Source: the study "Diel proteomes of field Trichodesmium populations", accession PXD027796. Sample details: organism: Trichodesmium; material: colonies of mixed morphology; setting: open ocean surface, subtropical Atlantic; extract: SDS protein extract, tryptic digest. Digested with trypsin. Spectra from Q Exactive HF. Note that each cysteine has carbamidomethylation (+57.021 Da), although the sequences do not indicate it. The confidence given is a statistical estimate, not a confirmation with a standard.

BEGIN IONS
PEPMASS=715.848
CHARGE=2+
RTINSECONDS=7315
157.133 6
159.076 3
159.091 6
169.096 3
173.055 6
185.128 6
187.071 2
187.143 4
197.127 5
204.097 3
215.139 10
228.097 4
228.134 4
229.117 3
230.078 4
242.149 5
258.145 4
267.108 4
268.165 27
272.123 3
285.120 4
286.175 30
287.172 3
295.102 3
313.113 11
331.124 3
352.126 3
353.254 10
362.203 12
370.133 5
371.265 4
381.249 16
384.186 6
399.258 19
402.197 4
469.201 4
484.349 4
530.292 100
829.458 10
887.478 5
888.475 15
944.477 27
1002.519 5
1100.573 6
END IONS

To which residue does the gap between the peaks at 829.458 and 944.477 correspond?
It works out to 115.019, which fits aspartate (D) (residue mass 115.027).

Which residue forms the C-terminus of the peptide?
K (lysine).

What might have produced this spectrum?
GDGTGVDLWPASQK
Match probability: 0.99
Competing matches: -

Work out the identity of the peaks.
530.29 (y5) | 944.48 (y8) | 362.20 (y3) | 313.11 (b4-18) | 829.46 (y7) | 1100.57 (y10) | 173.06 (b2) | 159.09 (immonium W) | 384.19 (int(PASQ)) | 370.13 (b5-18) | 469.20 (b6-18) | 230.08 (b3) | 258.15 (y2-17) | 159.08 (int(GT)) | 331.12 (b4) | 169.10 (int(PA)) | 272.12 (int(GVD)) | 229.12 (int(DL))

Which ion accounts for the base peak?
At m/z 530.292 the ion is y5, which denotes the last 5 residues (PASQK), charge 1+.